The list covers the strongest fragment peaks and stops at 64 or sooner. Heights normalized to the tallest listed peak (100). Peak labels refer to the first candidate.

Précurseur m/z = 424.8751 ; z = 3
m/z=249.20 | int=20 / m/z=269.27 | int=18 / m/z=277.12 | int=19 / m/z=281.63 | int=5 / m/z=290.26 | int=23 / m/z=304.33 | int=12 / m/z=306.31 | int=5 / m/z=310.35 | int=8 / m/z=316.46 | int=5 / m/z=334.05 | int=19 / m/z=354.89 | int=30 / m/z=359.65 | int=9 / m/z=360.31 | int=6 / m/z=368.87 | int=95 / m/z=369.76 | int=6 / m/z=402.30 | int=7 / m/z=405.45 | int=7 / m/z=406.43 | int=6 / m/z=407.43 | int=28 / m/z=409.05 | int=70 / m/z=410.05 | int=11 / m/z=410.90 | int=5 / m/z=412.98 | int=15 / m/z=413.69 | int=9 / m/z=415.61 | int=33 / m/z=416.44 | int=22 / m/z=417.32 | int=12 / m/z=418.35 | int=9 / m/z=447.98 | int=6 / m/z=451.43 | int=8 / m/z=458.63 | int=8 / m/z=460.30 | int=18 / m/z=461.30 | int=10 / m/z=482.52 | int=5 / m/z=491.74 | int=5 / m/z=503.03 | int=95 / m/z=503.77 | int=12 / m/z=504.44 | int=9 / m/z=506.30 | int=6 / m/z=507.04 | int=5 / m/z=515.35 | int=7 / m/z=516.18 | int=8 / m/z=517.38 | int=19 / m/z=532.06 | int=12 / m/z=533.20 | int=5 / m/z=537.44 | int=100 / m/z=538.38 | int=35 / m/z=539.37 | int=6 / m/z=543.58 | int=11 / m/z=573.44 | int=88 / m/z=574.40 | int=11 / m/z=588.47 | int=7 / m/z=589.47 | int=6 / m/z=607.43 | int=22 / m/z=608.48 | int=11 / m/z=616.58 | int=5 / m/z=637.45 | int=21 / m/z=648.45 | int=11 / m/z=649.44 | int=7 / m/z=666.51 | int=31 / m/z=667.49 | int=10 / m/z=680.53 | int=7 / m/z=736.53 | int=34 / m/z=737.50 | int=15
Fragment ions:
537.44,y4
368.87,b6^2+
538.38,y4 isotope
736.53,b6
666.51,y5
407.43,y6^2+
607.43,b5
334.05,y5^2+
460.30,b4
269.27,y4^2+
737.50,b6 isotope
304.33,b5^2+
608.48,b5 isotope
667.49,y5 isotope
310.35,y2
515.35,y8^2+
482.52,b8^2+
First choice: DKTDFELNYK
Estimated probability: 98%
Modified residues: none | Calculated mass: 1271.6034 Da | Mass error: +0.1 ppm | Intensity explained: 39% | Bond coverage: 5 of 9 | Observed mass: 1271.603 Da | Residues the ladder does not order: D1-K2, T3-D4, L7-N8, Y9-K10

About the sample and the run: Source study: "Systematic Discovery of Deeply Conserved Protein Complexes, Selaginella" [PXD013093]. Material from Selaginella moellendorffii was analysed. Protease for the digest: trypsin. The measurements were made on Orbitrap Fusion Lumos. Fragment tolerance: 0.5 m/z.